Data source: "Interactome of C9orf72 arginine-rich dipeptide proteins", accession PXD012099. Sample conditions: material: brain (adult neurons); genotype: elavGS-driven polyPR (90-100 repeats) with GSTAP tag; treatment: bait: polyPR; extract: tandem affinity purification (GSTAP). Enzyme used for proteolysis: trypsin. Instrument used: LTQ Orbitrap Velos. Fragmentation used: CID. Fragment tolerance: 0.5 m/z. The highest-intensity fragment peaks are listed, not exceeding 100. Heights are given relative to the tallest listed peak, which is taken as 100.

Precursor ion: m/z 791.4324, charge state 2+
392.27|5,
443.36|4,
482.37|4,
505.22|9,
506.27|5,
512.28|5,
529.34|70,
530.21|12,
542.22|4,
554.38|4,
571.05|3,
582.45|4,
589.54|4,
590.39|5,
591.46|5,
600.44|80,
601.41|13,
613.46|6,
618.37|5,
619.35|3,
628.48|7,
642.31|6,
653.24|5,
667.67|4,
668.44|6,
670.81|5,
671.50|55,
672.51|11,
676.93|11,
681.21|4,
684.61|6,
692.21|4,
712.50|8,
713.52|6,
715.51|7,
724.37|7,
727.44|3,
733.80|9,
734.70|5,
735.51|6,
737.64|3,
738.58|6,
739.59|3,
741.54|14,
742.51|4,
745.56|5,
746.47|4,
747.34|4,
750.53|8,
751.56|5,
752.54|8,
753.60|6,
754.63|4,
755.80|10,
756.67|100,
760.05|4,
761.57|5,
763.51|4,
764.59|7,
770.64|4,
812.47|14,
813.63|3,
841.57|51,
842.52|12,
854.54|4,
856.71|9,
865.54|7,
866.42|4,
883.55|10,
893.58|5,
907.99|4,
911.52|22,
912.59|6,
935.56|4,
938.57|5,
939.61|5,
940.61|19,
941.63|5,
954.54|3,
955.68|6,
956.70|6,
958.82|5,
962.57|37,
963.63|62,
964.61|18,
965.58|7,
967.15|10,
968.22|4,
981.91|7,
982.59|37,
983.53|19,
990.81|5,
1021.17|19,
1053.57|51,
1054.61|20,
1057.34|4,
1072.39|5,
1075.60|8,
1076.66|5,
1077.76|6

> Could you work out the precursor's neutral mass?
M = (m/z − 1.00728) × 2 = 1580.850 Da.

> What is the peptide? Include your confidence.
AQDDVLVAVAAPGVTR
Chance of being right: 99%

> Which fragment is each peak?
y(5)+ (529.34); y(6)+ (600.44); y(7)+ (671.50); y(9)+ (841.57); y(10)+ (940.61); b(6)+ (642.31); b(7)+ (741.54); b(8)+ (812.47); b(9)+ (911.52); b(10)+ (982.59); y(8)-H2O+ (752.54); b(7)-NH3+ (724.37); b(9)-H2O+ (893.58); a(9)+ (883.55); b(11)+ or y(11)+ (1053.57); y(5)+ iso1 (530.21); y(6)+ iso1 (601.41); y(7)+ iso1 (672.51); b(7)+ iso1 (742.51); b(8)+ iso1 (813.63); y(9)+ iso1 (842.52); b(9)+ iso1 (912.59); y(10)+ iso1 (941.63); b(10)+ iso1 (983.53)

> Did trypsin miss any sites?
It has none.

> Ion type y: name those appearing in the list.
y5, y6, y7, y9 and y10.

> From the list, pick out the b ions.
b6, b7, b8, b9 and b10.